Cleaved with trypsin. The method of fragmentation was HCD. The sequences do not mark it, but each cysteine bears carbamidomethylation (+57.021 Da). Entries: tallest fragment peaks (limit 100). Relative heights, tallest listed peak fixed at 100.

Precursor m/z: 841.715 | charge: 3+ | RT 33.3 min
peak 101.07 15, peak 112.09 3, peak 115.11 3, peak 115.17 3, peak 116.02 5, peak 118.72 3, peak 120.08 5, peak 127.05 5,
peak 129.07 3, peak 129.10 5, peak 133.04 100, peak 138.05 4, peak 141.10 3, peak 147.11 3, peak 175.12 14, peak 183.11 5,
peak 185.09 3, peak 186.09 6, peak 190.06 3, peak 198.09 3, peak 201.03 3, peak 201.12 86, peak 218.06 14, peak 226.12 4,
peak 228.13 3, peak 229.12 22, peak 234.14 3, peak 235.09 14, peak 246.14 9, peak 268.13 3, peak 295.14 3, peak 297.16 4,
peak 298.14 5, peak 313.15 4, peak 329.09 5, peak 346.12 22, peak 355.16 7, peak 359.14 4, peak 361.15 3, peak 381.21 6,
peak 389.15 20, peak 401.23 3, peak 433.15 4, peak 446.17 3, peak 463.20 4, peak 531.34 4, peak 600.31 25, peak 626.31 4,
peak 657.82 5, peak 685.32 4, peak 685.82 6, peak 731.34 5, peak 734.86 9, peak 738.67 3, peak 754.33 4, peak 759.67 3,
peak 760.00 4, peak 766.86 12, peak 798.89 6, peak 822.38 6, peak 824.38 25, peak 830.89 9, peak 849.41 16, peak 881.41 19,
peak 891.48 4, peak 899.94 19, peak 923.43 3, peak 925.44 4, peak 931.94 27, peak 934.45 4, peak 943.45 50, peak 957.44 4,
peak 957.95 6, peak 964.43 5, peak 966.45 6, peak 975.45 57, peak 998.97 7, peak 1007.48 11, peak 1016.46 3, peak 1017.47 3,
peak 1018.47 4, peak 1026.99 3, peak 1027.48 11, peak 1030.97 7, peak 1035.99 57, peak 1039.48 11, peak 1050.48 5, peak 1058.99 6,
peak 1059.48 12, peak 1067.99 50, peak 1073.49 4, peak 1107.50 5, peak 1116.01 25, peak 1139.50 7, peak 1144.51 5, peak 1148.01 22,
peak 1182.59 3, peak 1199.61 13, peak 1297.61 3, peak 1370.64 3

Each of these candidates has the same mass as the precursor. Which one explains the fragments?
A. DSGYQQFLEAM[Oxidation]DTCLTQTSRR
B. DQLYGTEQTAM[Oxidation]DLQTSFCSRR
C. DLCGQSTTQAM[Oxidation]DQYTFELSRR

Pick C, DLCGQSTTQAM[Oxidation]DQYTFELSRR. Series b and y, matched ions: 3 for A, 3 for B and 17 for C.

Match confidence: secure, 99%
Peak labels: 101.07 imm(Q), 112.09 imm(R-17), 120.08 imm(F), 133.04 imm(C(cam)), 175.12 y1, 186.09 internal-GQ, 190.06 internal-CG-28, 201.12 a2, 218.06 internal-CG, 229.12 b2, 346.12 internal-CGQ, 361.15 a3, 389.15 b3, 401.23 y3-17, 433.15 internal-CGQS, 446.17 b4, 531.34 y4, 600.31 y9^2+, 657.82 y10^2+, 731.34 y11^2+, 734.86 y12-64^2+, 766.86 y12^2+, 798.89 y13-64^2+, 822.38 y13-17^2+, 830.89 y13^2+, 849.41 y14-64^2+, 881.41 y14^2+, 899.94 y15-64^2+, 923.43 y15-17^2+, 931.94 y15^2+, 943.45 y16-64^2+, 966.45 y16-18^2+, 975.45 y16^2+, 1007.48 y17-64^2+, 1030.97 y17-17^2+, 1035.99 y18-64^2+, 1039.48 y17^2+, 1058.99 y18-18^2+, 1059.48 y18-17^2+, 1067.99 y18^2+, 1116.01 y19-64^2+, 1139.50 y19-17^2+, 1148.01 y19^2+, 1182.59 y9-17, 1199.61 y9, 1297.61 y10-17